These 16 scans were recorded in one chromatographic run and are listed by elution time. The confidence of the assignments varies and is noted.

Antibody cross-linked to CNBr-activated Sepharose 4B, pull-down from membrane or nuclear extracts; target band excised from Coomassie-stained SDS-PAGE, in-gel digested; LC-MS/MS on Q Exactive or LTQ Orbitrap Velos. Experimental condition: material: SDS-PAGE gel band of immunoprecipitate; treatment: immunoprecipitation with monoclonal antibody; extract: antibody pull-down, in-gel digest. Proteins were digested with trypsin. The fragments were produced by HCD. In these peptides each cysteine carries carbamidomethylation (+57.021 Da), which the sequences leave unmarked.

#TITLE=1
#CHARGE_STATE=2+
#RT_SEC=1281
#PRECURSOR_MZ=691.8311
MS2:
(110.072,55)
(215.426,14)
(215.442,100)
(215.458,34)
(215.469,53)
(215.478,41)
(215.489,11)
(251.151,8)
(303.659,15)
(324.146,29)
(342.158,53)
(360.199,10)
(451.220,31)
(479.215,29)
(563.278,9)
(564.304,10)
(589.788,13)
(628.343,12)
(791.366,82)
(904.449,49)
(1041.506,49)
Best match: FGHHISQSEGQR
Match confidence: fairly high
Runners-up: none
Modifications: none
Organism: Homo sapiens
Residues the ladder does not order: F1-G2, S6-E9, G10-R12
Ions assigned: {"H immonium": 110.072, "HI internal": 251.151, "b3-H2O": 324.146, "b3": 342.158, "y3": 360.199, "a4": 451.220, "b4": 479.215, "y10++": 589.788, "y7": 791.366, "y8": 904.449, "y9": 1041.506}

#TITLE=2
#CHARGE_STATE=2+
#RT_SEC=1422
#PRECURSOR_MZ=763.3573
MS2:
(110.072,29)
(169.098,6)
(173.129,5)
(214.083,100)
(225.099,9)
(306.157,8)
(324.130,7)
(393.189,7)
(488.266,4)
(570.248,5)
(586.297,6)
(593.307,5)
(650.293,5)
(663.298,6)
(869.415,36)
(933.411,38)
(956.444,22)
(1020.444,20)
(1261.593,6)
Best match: VTPAHSPADAEM(ox)GAR
Match confidence: fairly high
Runners-up: none
Modifications: oxidation on M12
Organism: Homo sapiens
Residues the ladder does not order: V1-T2, P3-H5, P7-D9, A10-R15
Ions assigned: {"H immonium": 110.072, "a2": 173.129, "PAH internal": 306.157, "PAHS internal": 393.189, "b5-H2O": 488.266, "y11-H2O++": 570.248, "y6-CH4SO": 586.297, "b6": 593.307, "y6": 650.293, "y13++": 663.298, "y9-CH4SO": 869.415, "y9": 933.411, "y10-CH4SO": 956.444, "y10": 1020.444, "y13-CH4SO": 1261.593}

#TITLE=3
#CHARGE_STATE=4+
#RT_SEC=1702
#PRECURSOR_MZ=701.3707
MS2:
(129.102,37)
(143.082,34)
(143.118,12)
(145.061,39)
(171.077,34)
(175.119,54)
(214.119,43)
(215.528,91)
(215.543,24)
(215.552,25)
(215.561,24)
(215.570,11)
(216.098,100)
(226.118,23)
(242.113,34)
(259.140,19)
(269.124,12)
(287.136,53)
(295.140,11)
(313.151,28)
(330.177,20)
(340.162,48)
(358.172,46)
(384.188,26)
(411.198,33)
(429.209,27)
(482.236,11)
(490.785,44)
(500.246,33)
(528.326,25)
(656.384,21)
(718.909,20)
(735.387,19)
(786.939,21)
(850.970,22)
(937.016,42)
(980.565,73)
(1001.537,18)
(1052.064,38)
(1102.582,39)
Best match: SGAAAAAVTTETAQHAQGAKPQVQPQKR
Match confidence: high
Runners-up: none
Modifications: none
Organism: Homo sapiens
Residues the ladder does not order: S1-G2, T12-A13, H15-K20, P21-V23, P25-K27
Ions assigned: {"AA internal": 143.082, "b2": 145.061, "y1": 175.119, "AAA internal": 214.119, "b3": 216.098, "PQ internal": 226.118, "a4": 259.140, "b4-H2O": 269.124, "b4": 287.136, "a5": 330.177, "b5-H2O": 340.162, "b5": 358.172, "b6-H2O": 411.198, "b6": 429.209, "b7-H2O": 482.236, "y8++": 490.785, "b7": 500.246, "y4": 528.326, "y5": 656.384, "y20+++": 735.387, "y14++": 786.939, "y15++": 850.970, "y17++": 937.016, "y8": 980.565, "y18++": 1001.537, "y19++": 1052.064, "y20++": 1102.582}

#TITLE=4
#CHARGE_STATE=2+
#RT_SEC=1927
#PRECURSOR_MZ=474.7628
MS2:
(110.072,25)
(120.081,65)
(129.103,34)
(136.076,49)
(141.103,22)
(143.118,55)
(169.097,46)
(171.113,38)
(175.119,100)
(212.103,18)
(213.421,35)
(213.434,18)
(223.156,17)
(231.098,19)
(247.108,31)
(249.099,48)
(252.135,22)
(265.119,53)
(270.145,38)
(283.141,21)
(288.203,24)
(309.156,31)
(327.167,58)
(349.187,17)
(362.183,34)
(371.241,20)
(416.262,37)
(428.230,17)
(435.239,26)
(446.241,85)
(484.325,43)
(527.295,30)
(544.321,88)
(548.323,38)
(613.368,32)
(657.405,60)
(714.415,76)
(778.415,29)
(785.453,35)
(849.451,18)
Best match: VATELIM(ox)R
Match confidence: high
Runners-up: none
Modifications: oxidation on M7
Organism: Homo sapiens
Residues the ladder does not order: T3-E4, I6-M7
Ions assigned: {"a2": 143.118, "b2": 171.113, "y1": 175.119, "y3-CH4SO": 371.241, "y3": 435.239, "y4-CH4SO": 484.325, "y4": 548.323, "y5-CH4SO": 613.368, "y6-CH4SO": 714.415, "y6": 778.415, "y7-CH4SO": 785.453, "y7": 849.451}

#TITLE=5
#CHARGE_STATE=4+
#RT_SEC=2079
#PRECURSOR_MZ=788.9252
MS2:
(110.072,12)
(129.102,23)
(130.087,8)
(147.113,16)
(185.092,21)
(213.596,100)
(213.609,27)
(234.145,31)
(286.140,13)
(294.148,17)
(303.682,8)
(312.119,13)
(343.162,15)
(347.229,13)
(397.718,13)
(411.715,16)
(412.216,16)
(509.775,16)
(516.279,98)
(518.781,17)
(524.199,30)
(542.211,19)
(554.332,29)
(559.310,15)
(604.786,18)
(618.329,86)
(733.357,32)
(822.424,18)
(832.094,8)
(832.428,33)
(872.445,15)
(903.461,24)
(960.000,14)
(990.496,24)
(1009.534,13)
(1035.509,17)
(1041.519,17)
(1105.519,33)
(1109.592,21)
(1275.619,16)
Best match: IERQGTHITVVSHSRPVGHCLEAAAVLSK
Match confidence: fairly high
Runners-up: none
Modifications: only the fixed ones
Organism: Homo sapiens
Residues the ladder does not order: I1-H7, S12-E22, A23-V26
Ions assigned: {"H immonium": 110.072, "y1-H2O": 129.102, "y1-NH3": 130.087, "y1": 147.113, "y2": 234.145, "EAAA internal": 343.162, "y3": 347.229, "b7++": 411.715, "b7++ isotope": 412.216, "b9-H2O++": 509.775, "b9++": 518.781, "b10-H2O++": 559.310, "b7": 822.424, "b22+++": 832.094, "y18++": 960.000, "y19++": 1009.534, "y21++": 1109.592}
Another precursor seems to contribute: TTTGLDSAVDPVQM(ox)K (2+, m/z 789.89): y2 294.148, y5 618.329, y6 733.357, y7 832.428, y8 903.461, y9 990.496, y10 1105.519, y12 1275.619

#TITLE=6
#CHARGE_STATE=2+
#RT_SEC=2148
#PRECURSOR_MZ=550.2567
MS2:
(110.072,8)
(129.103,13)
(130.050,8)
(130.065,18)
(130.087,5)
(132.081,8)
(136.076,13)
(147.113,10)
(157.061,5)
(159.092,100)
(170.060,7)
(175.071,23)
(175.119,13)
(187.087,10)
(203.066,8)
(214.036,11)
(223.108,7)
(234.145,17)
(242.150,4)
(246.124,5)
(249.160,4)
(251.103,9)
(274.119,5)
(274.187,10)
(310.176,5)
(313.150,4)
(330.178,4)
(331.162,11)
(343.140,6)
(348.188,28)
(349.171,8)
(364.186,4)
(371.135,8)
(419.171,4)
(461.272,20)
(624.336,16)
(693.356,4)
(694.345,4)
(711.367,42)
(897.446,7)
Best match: DSWSYINSK
Match confidence: high
Runners-up: none
Modifications: none
Organism: Homo sapiens
Residues the ladder does not order: D1-S2
Ions assigned: {"y1-H2O": 129.103, "y1-NH3": 130.087, "Y immonium": 136.076, "y1": 147.113, "W immonium": 159.092, "a2": 175.071, "b2": 203.066, "SY-CO internal": 223.108, "y2": 234.145, "SW-CO internal": 246.124, "SY internal": 251.103, "SW internal": 274.119, "y3-H2O": 330.178, "y3-NH3": 331.162, "y3": 348.188, "SYI internal": 364.186, "b3-H2O": 371.135, "y4": 461.272, "y5": 624.336, "y6-H2O": 693.356, "y6-NH3": 694.345, "y6": 711.367, "y7": 897.446}

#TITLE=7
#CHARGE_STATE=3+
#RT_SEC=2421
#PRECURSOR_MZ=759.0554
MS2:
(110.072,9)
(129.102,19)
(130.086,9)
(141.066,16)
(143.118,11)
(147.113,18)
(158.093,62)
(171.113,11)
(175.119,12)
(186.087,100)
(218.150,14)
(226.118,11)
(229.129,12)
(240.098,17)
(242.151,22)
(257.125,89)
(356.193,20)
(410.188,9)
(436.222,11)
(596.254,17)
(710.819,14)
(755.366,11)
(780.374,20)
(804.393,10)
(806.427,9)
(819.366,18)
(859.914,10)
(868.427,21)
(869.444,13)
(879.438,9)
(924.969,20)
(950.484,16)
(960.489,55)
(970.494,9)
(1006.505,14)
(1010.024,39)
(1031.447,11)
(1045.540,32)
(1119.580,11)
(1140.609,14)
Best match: NAAVALQEERKDAVALCSMAK
Match confidence: high
Runners-up: none
Modifications: only the fixed ones
Organism: Homo sapiens
Residues the ladder does not order: N1-A2, E8-D12, A15-L16, S18-M19
Ions assigned: {"y1-H2O": 129.102, "y1-NH3": 130.086, "AV-CO internal": 143.118, "y1": 147.113, "a2": 158.093, "AV internal": 171.113, "b2": 186.087, "y2": 218.150, "a3": 229.129, "b3-NH3": 240.098, "LQ internal": 242.151, "b3": 257.125, "b4": 356.193, "y4": 436.222, "y5": 596.254, "y7": 780.374, "y14++": 804.393, "y15-NH3++": 859.914, "y15++": 868.427, "y8": 879.438, "y16++": 924.969, "y9": 950.484, "y17++": 960.489, "y18++": 1010.024, "y19++": 1045.540}

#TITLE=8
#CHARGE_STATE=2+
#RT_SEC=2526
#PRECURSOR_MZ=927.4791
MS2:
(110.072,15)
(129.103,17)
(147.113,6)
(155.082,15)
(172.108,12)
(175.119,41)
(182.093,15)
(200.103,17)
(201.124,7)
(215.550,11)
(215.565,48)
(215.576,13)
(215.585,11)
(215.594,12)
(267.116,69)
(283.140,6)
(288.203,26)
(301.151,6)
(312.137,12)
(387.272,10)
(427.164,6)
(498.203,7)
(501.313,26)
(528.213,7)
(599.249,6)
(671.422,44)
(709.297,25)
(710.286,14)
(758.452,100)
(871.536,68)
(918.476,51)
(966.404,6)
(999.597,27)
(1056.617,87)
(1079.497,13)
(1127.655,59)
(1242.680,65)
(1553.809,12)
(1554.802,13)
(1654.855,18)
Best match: DCERDLLPPSGLNVLR
Match confidence: fairly high
Runners-up: none
Modifications: only the fixed ones
Organism: Danio rerio
Residues the ladder does not order: D1-P9, G11-L12
Ions assigned: {"y1": 175.119, "y2": 288.203, "y3": 387.272, "y4": 501.313, "y6": 671.422, "y7": 758.452, "precursor-H2O++": 918.476, "b9-NH3": 1079.497}

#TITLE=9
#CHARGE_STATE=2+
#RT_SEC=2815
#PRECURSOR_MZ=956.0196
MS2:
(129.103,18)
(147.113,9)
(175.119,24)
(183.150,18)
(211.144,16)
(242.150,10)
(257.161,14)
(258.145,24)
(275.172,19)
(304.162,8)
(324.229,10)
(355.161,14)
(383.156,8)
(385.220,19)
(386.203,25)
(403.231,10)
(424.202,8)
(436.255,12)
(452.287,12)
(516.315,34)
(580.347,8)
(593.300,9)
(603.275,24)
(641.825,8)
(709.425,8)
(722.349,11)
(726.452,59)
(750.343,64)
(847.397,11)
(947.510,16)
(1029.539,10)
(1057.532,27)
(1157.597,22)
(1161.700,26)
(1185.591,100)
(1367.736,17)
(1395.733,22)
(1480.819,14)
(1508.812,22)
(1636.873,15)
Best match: RSTEEFPPLQPILQQK
Match confidence: high
Runners-up: none
Modifications: none
Organism: Homo sapiens
Residues the ladder does not order: R1-E5, P8-L9
Ions assigned: {"y1-H2O": 129.103, "y1": 147.113, "PL-CO internal": 183.150, "PL internal": 211.144, "LQ internal": 242.150, "y2-H2O": 257.161, "y2-NH3": 258.145, "y2": 275.172, "PIL internal": 324.229, "y3-H2O": 385.220, "y3-NH3": 386.203, "y3": 403.231, "PPLQ internal": 436.255, "LQPI internal": 452.287, "y4": 516.315, "PILQQ internal": 580.347, "b10++": 593.300, "b5": 603.275, "b11++": 641.825, "y6-NH3": 709.425, "a6": 722.349, "y6": 726.452, "b6": 750.343, "b7": 847.397, "precursor-NH3++": 947.510, "a9": 1029.539, "b9": 1057.532, "a10": 1157.597, "y10": 1161.700, "b10": 1185.591, "a12": 1367.736, "b12": 1395.733, "a13": 1480.819, "b13": 1508.812, "b14": 1636.873}

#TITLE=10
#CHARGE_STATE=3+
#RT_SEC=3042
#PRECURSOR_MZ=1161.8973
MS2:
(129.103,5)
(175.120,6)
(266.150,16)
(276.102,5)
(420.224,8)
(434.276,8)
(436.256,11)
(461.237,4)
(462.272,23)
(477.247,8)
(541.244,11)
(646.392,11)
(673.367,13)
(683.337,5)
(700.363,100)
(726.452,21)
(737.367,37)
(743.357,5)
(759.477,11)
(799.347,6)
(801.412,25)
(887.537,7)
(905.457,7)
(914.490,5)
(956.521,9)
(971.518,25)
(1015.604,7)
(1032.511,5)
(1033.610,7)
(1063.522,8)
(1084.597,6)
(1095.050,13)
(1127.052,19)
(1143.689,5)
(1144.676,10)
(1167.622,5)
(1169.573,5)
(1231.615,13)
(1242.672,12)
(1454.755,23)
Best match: GAM(ox)PPAPVPAGTPAPPGPATMM(ox)PDGTLGLTPPTTER
Match confidence: low
Runners-up: GAM(ox)PPAPVPAGTPAPPGPATM(ox)MPDGTLGLTPPTTER, low
Localization is not certain.
Organism: Homo sapiens
Ions assigned (top candidate): {"y1": 175.120, "PPA internal": 266.150, "b3": 276.102, "PAPPG internal": 420.224, "PPAPV internal": 462.272, "b6-CH4SO": 477.247, "b6": 541.244, "b8-CH4SO": 673.367, "y6-NH3": 683.337, "y6": 700.363, "b8": 737.367, "y7": 801.412, "b10": 905.457, "y8": 914.490, "y9": 971.518, "b12": 1063.522, "y10": 1084.597, "y22-CH4SO++": 1095.050, "y22++": 1127.052, "b14-CH4SO": 1167.622, "b14": 1231.615, "y12": 1242.672, "y14": 1454.755}

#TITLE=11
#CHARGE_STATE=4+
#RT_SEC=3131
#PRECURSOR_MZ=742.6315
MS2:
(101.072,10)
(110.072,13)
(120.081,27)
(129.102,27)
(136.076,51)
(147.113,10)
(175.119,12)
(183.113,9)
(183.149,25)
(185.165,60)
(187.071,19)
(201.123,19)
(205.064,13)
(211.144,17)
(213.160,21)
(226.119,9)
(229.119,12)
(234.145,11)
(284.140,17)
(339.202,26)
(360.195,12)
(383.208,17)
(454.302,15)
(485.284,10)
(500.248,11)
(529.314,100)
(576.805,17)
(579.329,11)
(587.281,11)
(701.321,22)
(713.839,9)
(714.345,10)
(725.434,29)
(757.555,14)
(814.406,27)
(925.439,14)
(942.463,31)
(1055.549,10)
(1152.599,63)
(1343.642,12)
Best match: LVM(ox)GGPQQLYHLDAYIPLQINSHESK
Match confidence: fairly high
Runners-up: none
Modifications: oxidation on M3
Organism: Homo sapiens
Residues the ladder does not order: L1-V2, G4-I16, H23-E24
Ions assigned: {"Q immonium": 101.072, "H immonium": 110.072, "y1-H2O": 129.102, "Y immonium": 136.076, "y1": 147.113, "IP-CO internal": 183.149, "a2": 185.165, "DA internal": 187.071, "LD-CO internal": 201.123, "M(ox)G internal": 205.064, "IP internal": 211.144, "b2": 213.160, "PQ internal": 226.119, "LD internal": 229.119, "y2": 234.145, "PLQ internal": 339.202, "b3": 360.195, "y4": 500.248, "y10++": 576.805, "y5": 587.281, "y6": 701.321, "y7": 814.406, "y8-NH3": 925.439, "y8": 942.463, "y9": 1055.549, "y10": 1152.599}

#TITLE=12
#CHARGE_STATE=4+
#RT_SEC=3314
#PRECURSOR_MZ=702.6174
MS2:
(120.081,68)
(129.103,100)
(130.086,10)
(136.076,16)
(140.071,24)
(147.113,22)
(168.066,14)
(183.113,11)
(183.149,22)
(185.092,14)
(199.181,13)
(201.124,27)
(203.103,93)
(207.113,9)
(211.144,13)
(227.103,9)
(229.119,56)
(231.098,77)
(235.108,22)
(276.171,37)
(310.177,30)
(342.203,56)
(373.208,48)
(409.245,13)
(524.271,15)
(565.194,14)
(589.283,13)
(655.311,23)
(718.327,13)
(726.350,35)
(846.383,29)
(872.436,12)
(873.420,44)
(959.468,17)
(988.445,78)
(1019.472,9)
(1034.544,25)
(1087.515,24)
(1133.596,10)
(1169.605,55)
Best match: TEFSFKPLENAVFKPILGAESEPEK
Match confidence: fairly high
Runners-up: none
Modifications: none
Organism: Homo sapiens
Residues the ladder does not order: T1-E2, F3-K6, P7-K14, P15-I16, G18-A19, S21-E22, P23-E24
Ions assigned: {"F immonium": 120.081, "y1-H2O": 129.103, "y1-NH3": 130.086, "y1": 147.113, "a2": 203.103, "b2": 231.098, "y3": 373.208, "y5": 589.283, "y6": 718.327, "y8": 846.383, "y9": 959.468, "y19++": 1034.544, "y11": 1169.605}

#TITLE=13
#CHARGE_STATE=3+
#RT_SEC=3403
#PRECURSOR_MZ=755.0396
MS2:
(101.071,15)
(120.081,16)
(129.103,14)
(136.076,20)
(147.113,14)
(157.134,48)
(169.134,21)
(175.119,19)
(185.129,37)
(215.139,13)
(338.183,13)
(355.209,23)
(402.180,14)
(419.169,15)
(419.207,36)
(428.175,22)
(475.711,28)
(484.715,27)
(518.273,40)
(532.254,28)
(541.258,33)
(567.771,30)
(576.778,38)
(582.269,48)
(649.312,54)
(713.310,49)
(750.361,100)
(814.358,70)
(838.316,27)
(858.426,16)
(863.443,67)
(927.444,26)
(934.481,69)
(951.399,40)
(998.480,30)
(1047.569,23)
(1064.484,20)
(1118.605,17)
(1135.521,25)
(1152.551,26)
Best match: QNEQM(ox)HALLAIALTMYPM(ox)R
Match confidence: high
Runners-up: none
Modifications: oxidation on M5 and oxidation on M18
Organism: Homo sapiens
Residues the ladder does not order: Q1-A7, P17-M18
Ions assigned: {"a1": 101.071, "Y immonium": 136.076, "AL-CO internal": 157.134, "y1": 175.119, "AL internal": 185.129, "LT internal": 215.139, "y3-CH4SO": 355.209, "y3-NH3": 402.180, "b7-H2O++": 419.169, "y3": 419.207, "b7++": 428.175, "b8-H2O++": 475.711, "b8++": 484.715, "y4-CH4SO": 518.273, "b9-H2O++": 532.254, "b9++": 541.258, "b10-H2O++": 567.771, "b10++": 576.778, "y4": 582.269, "y5-CH4SO": 649.312, "y5": 713.310, "y6-CH4SO": 750.361, "y6": 814.358, "b7-NH3": 838.316, "y7-CH4SO": 863.443, "y7": 927.444, "y8-CH4SO": 934.481, "b8-NH3": 951.399, "y8": 998.480, "y9-CH4SO": 1047.569, "b9-NH3": 1064.484, "y10-CH4SO": 1118.605, "b10-NH3": 1135.521, "b10": 1152.551}

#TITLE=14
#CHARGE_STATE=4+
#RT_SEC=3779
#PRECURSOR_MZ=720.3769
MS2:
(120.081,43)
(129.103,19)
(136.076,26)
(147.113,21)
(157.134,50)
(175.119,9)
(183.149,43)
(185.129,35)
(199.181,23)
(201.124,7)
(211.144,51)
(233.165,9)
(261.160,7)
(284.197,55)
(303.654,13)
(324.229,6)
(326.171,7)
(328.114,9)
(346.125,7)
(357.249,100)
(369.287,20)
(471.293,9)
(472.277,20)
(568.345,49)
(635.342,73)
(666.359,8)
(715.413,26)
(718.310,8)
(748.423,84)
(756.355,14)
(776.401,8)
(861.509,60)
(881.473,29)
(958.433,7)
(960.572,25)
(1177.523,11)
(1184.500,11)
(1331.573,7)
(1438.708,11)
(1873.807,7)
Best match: ALLDSQFSYQHAIEESVVLIYDPIK
Match confidence: medium
Runners-up: ALLDSQFSYQHAIEESVVLIYDPLK, very low
The sequence fits with Ile and with Leu.
Ions assigned (top candidate): {"F immonium": 120.081, "y1-H2O": 129.103, "Y immonium": 136.076, "y1": 147.113, "a2": 157.134, "PI-CO internal": 183.149, "b2": 185.129, "PI internal": 211.144, "DPI internal": 326.171, "EES-H2O internal": 328.114, "EES internal": 346.125, "y3": 357.249, "y4": 472.277, "y5": 635.342, "y6": 748.423, "y7": 861.509, "y8": 960.572}

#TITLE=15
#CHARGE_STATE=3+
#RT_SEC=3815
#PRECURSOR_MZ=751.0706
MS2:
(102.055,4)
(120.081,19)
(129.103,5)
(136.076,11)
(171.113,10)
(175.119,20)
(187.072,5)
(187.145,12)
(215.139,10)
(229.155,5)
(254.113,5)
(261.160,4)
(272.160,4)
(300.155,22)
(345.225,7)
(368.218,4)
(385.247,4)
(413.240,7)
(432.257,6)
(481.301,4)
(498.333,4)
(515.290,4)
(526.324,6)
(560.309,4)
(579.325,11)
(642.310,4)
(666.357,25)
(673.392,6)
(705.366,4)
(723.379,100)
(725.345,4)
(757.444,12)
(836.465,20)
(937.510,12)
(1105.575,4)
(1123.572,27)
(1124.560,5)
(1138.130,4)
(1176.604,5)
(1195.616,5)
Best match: LGELLFPSSLAGETLGSFSGLR
Match confidence: high
Runners-up: none
Modifications: none
Organism: Homo sapiens
Residues the ladder does not order: L1-G2, P7-A11, G12-E13, G20-L21
Ions assigned: {"E immonium": 102.055, "F immonium": 120.081, "b2": 171.113, "y1": 175.119, "GE internal": 187.072, "TL-CO internal": 187.145, "TL internal": 215.139, "LF internal": 261.160, "a3": 272.160, "b3": 300.155, "y3": 345.225, "a4": 385.247, "b4": 413.240, "y4": 432.257, "a5": 498.333, "b5": 526.324, "y5": 579.325, "y6": 666.357, "b6": 673.392, "y7-H2O": 705.366, "y7": 723.379, "y8": 836.465, "y9": 937.510, "y11": 1123.572, "y12-H2O": 1176.604}

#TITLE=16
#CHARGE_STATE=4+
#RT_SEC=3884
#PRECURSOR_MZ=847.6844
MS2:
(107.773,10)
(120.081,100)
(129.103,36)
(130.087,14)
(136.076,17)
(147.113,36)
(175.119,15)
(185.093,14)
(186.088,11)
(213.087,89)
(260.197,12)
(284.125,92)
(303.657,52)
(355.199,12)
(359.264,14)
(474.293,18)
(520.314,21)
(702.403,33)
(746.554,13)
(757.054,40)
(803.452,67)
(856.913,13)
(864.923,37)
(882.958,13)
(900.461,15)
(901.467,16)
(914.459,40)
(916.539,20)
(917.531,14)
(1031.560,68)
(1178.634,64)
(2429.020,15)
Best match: NAQDKQELHLFM(ox)LSGVPDAVFDLTDLDVLK
Match confidence: fairly high
Runners-up: none
Modifications: oxidation on M12
Organism: Homo sapiens
Residues the ladder does not order: N1-A2, Q3-G15, P17-V20, D25-L26
Ions assigned: {"F immonium": 120.081, "y1-H2O": 129.103, "y1-NH3": 130.087, "y1": 147.113, "PD-CO internal": 185.093, "b2": 186.088, "PD internal": 213.087, "y2": 260.197, "PDA internal": 284.125, "y3": 359.264, "y4": 474.293, "y6": 702.403, "y7": 803.452, "b15++": 864.923, "b16++": 914.459, "y8": 916.539, "y9": 1031.560, "y10": 1178.634}